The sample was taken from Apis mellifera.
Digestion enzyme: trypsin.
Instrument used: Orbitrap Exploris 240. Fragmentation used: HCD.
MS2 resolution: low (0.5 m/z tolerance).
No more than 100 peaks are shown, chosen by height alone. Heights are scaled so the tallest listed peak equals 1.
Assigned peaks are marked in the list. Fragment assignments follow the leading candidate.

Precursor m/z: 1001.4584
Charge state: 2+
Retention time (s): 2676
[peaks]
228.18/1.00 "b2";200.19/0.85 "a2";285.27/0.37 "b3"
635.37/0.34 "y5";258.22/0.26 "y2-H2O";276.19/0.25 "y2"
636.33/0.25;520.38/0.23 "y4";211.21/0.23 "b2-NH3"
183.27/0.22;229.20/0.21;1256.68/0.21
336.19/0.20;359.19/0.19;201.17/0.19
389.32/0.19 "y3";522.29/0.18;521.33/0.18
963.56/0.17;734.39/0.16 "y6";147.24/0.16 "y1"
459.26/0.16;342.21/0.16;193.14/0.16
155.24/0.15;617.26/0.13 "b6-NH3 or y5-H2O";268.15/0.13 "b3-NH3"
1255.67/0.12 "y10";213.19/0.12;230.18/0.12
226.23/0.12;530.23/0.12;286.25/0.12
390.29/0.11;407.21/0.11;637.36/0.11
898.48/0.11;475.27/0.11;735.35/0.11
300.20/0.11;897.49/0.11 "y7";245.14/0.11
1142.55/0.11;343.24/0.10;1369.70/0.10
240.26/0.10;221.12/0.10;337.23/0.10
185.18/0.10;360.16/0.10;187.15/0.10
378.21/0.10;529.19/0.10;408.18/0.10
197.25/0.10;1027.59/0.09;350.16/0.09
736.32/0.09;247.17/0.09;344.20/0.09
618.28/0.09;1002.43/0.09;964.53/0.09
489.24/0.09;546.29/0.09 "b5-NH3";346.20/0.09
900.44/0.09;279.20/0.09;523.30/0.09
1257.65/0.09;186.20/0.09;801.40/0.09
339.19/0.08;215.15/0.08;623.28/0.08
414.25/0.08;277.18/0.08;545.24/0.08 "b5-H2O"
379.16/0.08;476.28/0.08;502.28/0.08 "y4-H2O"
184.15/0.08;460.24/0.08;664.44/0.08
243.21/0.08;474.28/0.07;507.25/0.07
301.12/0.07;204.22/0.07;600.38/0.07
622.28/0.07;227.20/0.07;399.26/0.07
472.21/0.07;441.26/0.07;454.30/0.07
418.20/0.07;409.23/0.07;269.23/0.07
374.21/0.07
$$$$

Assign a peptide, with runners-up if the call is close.
NLGYDALNDEYVDMIEK
Confidence in the match: 99%
Alternative assignments: none close

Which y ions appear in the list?
y1, y2, y3, y4, y5, y6, y7 and y10.